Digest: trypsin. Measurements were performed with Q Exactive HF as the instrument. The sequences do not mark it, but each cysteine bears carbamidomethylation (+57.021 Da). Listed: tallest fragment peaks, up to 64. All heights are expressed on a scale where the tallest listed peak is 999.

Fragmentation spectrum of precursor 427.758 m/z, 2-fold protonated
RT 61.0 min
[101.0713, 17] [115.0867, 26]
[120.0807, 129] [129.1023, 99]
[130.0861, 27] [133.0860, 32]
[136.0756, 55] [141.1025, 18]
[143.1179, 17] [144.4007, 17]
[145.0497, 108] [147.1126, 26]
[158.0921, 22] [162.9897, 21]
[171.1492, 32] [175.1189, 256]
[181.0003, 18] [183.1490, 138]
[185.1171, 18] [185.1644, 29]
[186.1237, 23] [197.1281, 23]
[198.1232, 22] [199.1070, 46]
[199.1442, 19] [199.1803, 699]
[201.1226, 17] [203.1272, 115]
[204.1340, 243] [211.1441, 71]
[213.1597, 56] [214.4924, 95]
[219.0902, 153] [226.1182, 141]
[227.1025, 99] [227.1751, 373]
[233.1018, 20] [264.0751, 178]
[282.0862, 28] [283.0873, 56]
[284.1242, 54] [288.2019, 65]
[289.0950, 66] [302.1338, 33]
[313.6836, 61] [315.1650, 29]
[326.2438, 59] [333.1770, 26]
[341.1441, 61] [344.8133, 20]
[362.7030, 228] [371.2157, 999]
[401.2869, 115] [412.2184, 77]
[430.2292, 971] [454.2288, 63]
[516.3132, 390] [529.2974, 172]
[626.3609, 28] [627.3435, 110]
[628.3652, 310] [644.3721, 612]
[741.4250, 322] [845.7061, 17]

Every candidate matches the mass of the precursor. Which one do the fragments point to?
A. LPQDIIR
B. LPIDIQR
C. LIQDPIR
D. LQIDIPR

A, peptide LPQDIIR. Number of matched b and y ions: 9 for A, 5 for B, 5 for C and 3 for D.

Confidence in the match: strong
Other candidates: LPQDILR (very weak)
Explained peaks for the first candidate:
mz,ion
101.0713,imm. Q
158.0921,y1-NH3
175.1189,y1
183.1490,a2
198.1232,internal-PQ-CO
211.1441,b2
226.1182,internal-PQ
288.2019,y2
313.6836,y5-H2O^2
341.1441,internal-PQD
362.7030,y6-NH3^2
371.2157,y6^2
401.2869,y3
454.2288,b4
516.3132,y4
626.3609,y5-H2O
627.3435,y5-NH3
644.3721,y5
741.4250,y6
Another precursor seems to contribute: LLVVPEGK, charge 2, m/z 427.77; its peaks: y1 147.1126, y2 204.1340, b2 227.1751, b3 326.2438, y3 333.1770, y4 430.2292, y5 529.2974, y6 628.3652